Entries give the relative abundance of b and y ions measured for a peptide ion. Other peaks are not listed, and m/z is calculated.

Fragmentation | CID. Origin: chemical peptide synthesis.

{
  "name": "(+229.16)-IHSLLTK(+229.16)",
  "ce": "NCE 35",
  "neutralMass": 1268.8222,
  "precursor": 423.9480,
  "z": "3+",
  "data": [[239.165,3,"y2++"],[240.660,7,"b2++"],[284.176,23,"b3++"],[295.707,8,"y3++"],[340.718,91,"b4++"],[343.254,6,"b1"],[376.276,32,"y1"],[395.765,3,"y5++"],[397.260,54,"b5++"],[447.784,9,"b6++"],[477.323,100,"y2"],[480.313,17,"b2"],[567.345,14,"b3"],[590.407,62,"y3"],[680.429,15,"b4"],[703.492,3,"y4"],[793.513,1,"b5"]]
}

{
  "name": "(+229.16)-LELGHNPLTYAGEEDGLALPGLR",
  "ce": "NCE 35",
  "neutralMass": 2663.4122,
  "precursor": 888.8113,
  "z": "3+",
  "data": [[343.254,5,"b1"],[345.224,1,"y3"],[390.234,3,"b5++"],[398.756,1,"y8++"],[442.277,40,"y4"],[447.256,15,"b6++"],[472.297,7,"b2"],[495.782,4,"b7++"],[552.324,9,"b8++"],[555.361,36,"y5"],[585.381,5,"b3"],[602.848,3,"b9++"],[613.822,2,"y12++"],[626.398,16,"y6"],[642.402,7,"b4"],[649.341,5,"y13++"],[684.380,8,"b10++"],[719.898,29,"b11++"],[730.873,5,"y14++"],[739.482,3,"y7"],[748.409,12,"b12++"],[779.461,8,"b5"],[781.396,9,"y15++"],[796.504,18,"y8"],[812.930,25,"b13++"],[837.938,11,"y16++"],[877.452,26,"b14++"],[893.504,6,"b6"],[911.531,8,"y9"],[934.965,17,"b15++"],[943.486,3,"y18++"],[963.476,6,"b16++"],[990.557,3,"b7"],[1012.016,2,"y19++"],[1020.018,35,"b17++"],[1040.573,13,"y10"],[1055.536,72,"b18++"],[1097.069,6,"y21++"],[1103.641,4,"b8"],[1112.078,100,"b19++"],[1160.605,7,"b20++"],[1161.590,6,"y22++"],[1169.616,7,"y11"],[1189.115,3,"b21++"],[1204.689,2,"b9"],[1226.638,17,"y12"],[1245.657,16,"b22++"],[1297.675,4,"y13"],[1460.738,9,"y14"],[1561.786,4,"y15"],[1771.922,3,"y17"]]
}

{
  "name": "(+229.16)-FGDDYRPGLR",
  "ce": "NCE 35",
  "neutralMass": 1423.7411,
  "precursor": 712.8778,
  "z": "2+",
  "data": [[288.203,3,"y2"],[345.224,1,"y3"],[377.239,6,"b1"],[381.224,2,"y6++"],[434.260,1,"b2"],[438.738,3,"y7++"],[442.277,16,"y4"],[492.243,6,"b6++"],[549.287,58,"b3"],[569.280,3,"b8++"],[598.378,4,"y5"],[625.822,11,"b9++"],[664.314,100,"b4"],[761.442,74,"y6"],[827.377,2,"b5"],[876.469,42,"y7"],[983.478,17,"b6"],[991.496,3,"y8"],[1048.517,3,"y9"],[1250.637,11,"b9"]]
}

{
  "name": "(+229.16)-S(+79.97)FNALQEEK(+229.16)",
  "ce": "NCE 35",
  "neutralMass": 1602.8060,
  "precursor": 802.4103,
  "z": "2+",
  "data": [[376.276,11,"y1"],[397.169,5,"b1"],[505.318,12,"y2"],[634.361,12,"y3"],[658.280,7,"b3"],[729.317,8,"b4"],[762.419,100,"y4"],[842.401,8,"b5"],[875.504,16,"y5"],[946.541,9,"y6"],[970.460,7,"b6"],[1060.584,9,"y7"],[1099.502,6,"b7"],[1207.652,15,"y8"],[1228.545,5,"b8"]]
}

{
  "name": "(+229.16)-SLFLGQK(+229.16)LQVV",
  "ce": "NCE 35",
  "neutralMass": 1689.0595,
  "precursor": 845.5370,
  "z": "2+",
  "data": [[317.202,4,"b1"],[430.286,7,"b2"],[577.355,14,"b3"],[616.892,14,"b7++"],[673.434,17,"b8++"],[690.439,12,"b4"],[737.463,100,"b9++"],[747.460,4,"b5"],[786.997,44,"b10++"],[815.555,5,"y5"],[875.519,5,"b6"],[943.614,2,"y6"],[1000.635,17,"y7"],[1113.719,8,"y8"],[1232.777,2,"b7"],[1260.788,7,"y9"],[1345.861,2,"b8"],[1373.872,3,"y10"]]
}

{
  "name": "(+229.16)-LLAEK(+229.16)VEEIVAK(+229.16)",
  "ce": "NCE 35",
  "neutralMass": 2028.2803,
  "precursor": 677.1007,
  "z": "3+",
  "data": [[343.254,20,"b1"],[376.276,24,"y1"],[447.313,56,"y2"],[456.338,15,"b2"],[507.342,26,"b5++"],[527.375,11,"b3"],[546.381,57,"y3"],[556.876,42,"b6++"],[621.397,100,"b7++"],[656.418,20,"b4"],[659.465,43,"y4"],[685.918,75,"b8++"],[687.442,23,"y8++"],[742.460,94,"b9++"],[751.963,17,"y9++"],[787.482,40,"y10++"],[788.508,42,"y5"],[791.995,54,"b10++"],[827.513,27,"b11++"],[844.024,72,"y11++"],[917.551,30,"y6"],[1013.676,1,"b5"],[1016.619,12,"y7"],[1112.744,1,"b6"],[1241.787,3,"b7"],[1370.830,2,"b8"],[1483.914,2,"b9"],[1582.982,2,"b10"],[1654.019,1,"b11"]]
}

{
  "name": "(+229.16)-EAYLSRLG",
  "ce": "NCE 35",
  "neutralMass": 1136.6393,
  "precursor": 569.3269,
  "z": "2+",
  "data": [[189.123,3,"y2"],[345.224,2,"y3"],[359.213,30,"b1"],[430.250,17,"b2"],[432.257,6,"y4"],[475.269,100,"b6++"],[531.811,26,"b7++"],[545.341,13,"y5"],[593.313,37,"b3"],[706.397,53,"b4"],[708.404,22,"y6"],[779.441,43,"y7"],[793.429,17,"b5"]]
}

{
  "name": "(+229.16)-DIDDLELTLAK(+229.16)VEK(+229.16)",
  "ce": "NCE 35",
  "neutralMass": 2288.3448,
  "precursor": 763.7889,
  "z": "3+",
  "data": [[345.197,15,"b1"],[376.276,28,"y1"],[458.281,7,"b2"],[481.326,12,"y4++"],[505.318,24,"y2"],[516.845,13,"y5++"],[573.308,57,"b3"],[604.387,26,"y3"],[623.910,12,"y7++"],[680.452,35,"y8++"],[688.335,58,"b4"],[744.974,11,"y9++"],[801.419,100,"b5"],[843.490,53,"b11++"],[859.029,38,"y11++"],[893.024,22,"b12++"],[916.543,19,"y12++"],[930.462,32,"b6"],[957.545,52,"b13++"],[961.645,18,"y4"],[973.085,16,"y13++"],[1032.682,18,"y5"],[1043.546,11,"b7"],[1144.594,7,"b8"],[1145.766,10,"y6"],[1246.813,6,"y7"],[1257.678,3,"b9"],[1328.715,6,"b10"],[1359.898,2,"y8"],[1488.940,1,"y9"]]
}

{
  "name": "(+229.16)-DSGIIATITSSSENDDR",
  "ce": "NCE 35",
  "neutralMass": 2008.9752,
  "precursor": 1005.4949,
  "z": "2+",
  "data": [[290.146,16,"y2"],[345.197,28,"b1"],[405.173,4,"y3"],[432.229,16,"b2"],[489.251,52,"b3"],[519.216,18,"y4"],[602.335,93,"b4"],[612.771,2,"y11++"],[648.258,6,"y5"],[704.831,1,"y13++"],[715.419,92,"b5"],[735.290,13,"y6"],[786.456,73,"b6"],[789.884,1,"y15++"],[822.322,21,"y7"],[833.400,3,"y16++"],[887.504,42,"b7"],[909.354,32,"y8"],[1010.402,5,"y9"],[1101.635,26,"b9"],[1123.486,35,"y10"],[1188.667,8,"b10"],[1224.534,66,"y11"],[1275.699,5,"b11"],[1295.571,100,"y12"],[1362.731,5,"b12"],[1408.655,78,"y13"],[1491.774,17,"b13"],[1521.739,10,"y14"],[1578.761,21,"y15"],[1605.817,5,"b14"],[1665.793,46,"y16"],[1720.844,59,"b15"],[1835.871,52,"b16"]]
}

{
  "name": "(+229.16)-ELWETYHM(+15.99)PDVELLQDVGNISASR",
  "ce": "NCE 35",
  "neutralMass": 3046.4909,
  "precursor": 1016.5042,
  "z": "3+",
  "data": [[359.213,6,"b1"],[420.220,12,"y4"],[459.736,6,"y9++"],[472.297,9,"b2"],[533.304,9,"y5"],[594.798,67,"b7++"],[636.849,33,"y12++"],[647.347,9,"y6"],[658.376,12,"b3"],[668.316,79,"b8++"],[701.370,6,"y13++"],[704.369,52,"y7"],[716.842,6,"b9++"],[750.904,3,"y14++"],[774.356,39,"b10++"],[787.419,33,"b4"],[803.437,67,"y8"],[808.418,6,"y15++"],[823.890,15,"b11++"],[856.944,58,"y16++"],[888.466,100,"b5"],[918.464,64,"y9"],[930.462,15,"y17++"],[944.953,73,"b13++"],[998.991,67,"y18++"],[1001.495,21,"b14++"],[1046.522,64,"y10"],[1051.530,64,"b6"],[1065.524,30,"b15++"],[1080.523,3,"y19++"],[1123.038,70,"b16++"],[1131.047,12,"y20++"],[1159.607,61,"y11"],[1172.572,27,"b17++"],[1188.589,39,"b7"],[1195.568,6,"y21++"],[1201.083,9,"b18++"],[1258.104,18,"b19++"],[1272.691,45,"y12"],[1288.608,6,"y22++"],[1314.646,18,"b20++"],[1335.624,30,"b8"],[1345.150,3,"y23++"],[1358.162,6,"b21++"],[1393.681,6,"b22++"],[1401.733,36,"y13"],[1437.197,6,"b23++"],[1500.802,18,"y14"],[1615.829,3,"y15"],[1712.881,64,"y16"],[1859.917,6,"y17"]]
}

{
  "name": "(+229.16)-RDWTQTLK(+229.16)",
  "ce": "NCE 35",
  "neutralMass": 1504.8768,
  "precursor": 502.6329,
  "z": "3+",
  "data": [[193.639,9,"b1++"],[245.184,5,"y2++"],[251.153,58,"b2++"],[295.707,2,"y3++"],[344.192,7,"b3++"],[359.737,1,"y4++"],[376.276,100,"y1"],[386.271,22,"b1"],[394.716,16,"b4++"],[410.260,5,"y5++"],[458.746,60,"b5++"],[489.360,77,"y2"],[509.269,12,"b6++"],[560.814,1,"y7++"],[565.811,26,"b7++"],[590.407,73,"y3"],[687.378,3,"b3"],[718.466,17,"y4"],[788.425,5,"b4"],[819.514,6,"y5"],[916.484,2,"b5"],[1005.593,21,"y6"],[1017.531,1,"b6"],[1120.620,1,"y7"],[1130.616,2,"b7"]]
}

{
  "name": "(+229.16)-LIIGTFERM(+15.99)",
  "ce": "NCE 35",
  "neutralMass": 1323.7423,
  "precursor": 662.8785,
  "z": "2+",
  "data": [[322.154,11,"y2"],[343.254,49,"b1"],[378.671,3,"y6++"],[451.197,2,"y3"],[456.338,60,"b2"],[491.755,5,"y8++"],[569.422,46,"b3"],[580.355,100,"b8++"],[598.265,9,"y4"],[626.444,12,"b4"],[699.313,6,"y5"],[727.492,17,"b5"],[756.334,31,"y6"],[869.419,47,"y7"],[874.560,16,"b6"],[982.503,39,"y8"],[1003.603,53,"b7"],[1159.704,3,"b8"]]
}

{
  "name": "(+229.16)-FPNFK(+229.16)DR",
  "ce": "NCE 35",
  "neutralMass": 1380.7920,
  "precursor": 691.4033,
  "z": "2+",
  "data": [[377.239,39,"b1"],[474.291,1,"b2"],[503.288,17,"y6++"],[546.834,3,"b5++"],[588.334,4,"b3"],[604.347,100,"b6++"],[647.404,4,"y3"],[735.403,2,"b4"],[794.472,3,"y4"],[908.515,4,"y5"],[1005.568,81,"y6"],[1092.661,2,"b5"],[1207.688,67,"b6"]]
}

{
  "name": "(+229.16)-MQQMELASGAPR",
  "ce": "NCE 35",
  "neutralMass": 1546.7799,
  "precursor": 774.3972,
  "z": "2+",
  "data": [[272.172,8,"y2"],[343.209,4,"y3"],[361.211,32,"b1"],[400.230,9,"y4"],[400.717,2,"y8++"],[487.262,20,"y5"],[489.269,36,"b2"],[558.299,20,"y6"],[594.296,3,"y11++"],[617.328,46,"b3"],[671.383,71,"y7"],[748.368,30,"b4"],[800.426,27,"y8"],[877.411,100,"b5"],[931.467,44,"y9"],[990.495,38,"b6"],[1059.525,31,"y10"],[1061.532,40,"b7"],[1148.564,15,"b8"],[1187.584,62,"y11"],[1205.586,18,"b9"],[1276.623,49,"b10"],[1373.675,10,"b11"]]
}